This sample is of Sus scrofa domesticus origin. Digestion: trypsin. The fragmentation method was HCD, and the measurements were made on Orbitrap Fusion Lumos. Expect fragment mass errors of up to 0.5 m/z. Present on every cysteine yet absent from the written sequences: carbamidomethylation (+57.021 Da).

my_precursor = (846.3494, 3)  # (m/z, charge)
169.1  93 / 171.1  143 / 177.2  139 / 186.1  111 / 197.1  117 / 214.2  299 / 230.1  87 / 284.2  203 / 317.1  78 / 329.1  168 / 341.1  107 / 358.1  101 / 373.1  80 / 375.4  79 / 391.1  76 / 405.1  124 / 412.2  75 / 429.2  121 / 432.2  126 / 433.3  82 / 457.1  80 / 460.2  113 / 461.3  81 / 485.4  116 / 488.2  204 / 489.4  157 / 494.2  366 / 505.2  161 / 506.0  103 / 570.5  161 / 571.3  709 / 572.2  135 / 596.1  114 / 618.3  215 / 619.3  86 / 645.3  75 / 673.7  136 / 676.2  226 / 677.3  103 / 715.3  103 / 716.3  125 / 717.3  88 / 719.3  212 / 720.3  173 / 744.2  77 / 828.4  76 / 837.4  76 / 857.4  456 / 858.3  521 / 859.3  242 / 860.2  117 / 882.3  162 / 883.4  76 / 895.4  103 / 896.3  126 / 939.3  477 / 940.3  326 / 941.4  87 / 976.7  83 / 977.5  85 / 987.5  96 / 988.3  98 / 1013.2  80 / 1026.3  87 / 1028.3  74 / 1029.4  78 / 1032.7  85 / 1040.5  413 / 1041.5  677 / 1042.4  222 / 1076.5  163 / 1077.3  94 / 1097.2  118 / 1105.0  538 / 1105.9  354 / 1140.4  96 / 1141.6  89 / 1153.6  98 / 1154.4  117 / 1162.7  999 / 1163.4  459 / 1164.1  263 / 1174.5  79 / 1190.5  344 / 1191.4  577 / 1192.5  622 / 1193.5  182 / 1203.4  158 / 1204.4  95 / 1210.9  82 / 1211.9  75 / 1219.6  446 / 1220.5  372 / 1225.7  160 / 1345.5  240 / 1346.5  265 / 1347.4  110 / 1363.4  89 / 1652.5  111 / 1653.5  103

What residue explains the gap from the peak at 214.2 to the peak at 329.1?
The spacing of 114.9 matches aspartate (D), whose residue mass is 115.0.

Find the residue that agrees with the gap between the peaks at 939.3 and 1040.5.
The step is 101.2; threonine (T) has residue mass 101.0 and matches it.

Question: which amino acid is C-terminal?
That is lysine (K).

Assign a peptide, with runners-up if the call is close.
VNDGAGAYHCECYTGYTLNEDK - very high

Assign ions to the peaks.
186.1 -> a2 | 197.1 -> b2-NH3 | 214.2 -> b2 | 329.1 -> b3 | 358.1 -> a4 | 391.1 -> y3 | 429.2 -> a5 | 457.1 -> b5 | 488.2 -> y4-NH3 | 505.2 -> y4 | 618.3 -> y5 | 619.3 -> y5 iso1 | 719.3 -> y6 | 828.4 -> b15++ | 857.4 -> a9 | 882.3 -> y7 | 883.4 -> y7 iso1 | 895.4 -> y14++ | 939.3 -> y8 | 940.3 -> y8 iso1 | 1028.3 -> b10-NH3 | 1040.5 -> y9 | 1076.5 -> y18++ | 1105.0 -> y19++ | 1162.7 -> y20++ | 1174.5 -> b11 | 1203.4 -> y10 | 1204.4 -> y10 iso1 | 1219.6 -> y21++ | 1652.5 -> y13 | 1653.5 -> y13 iso1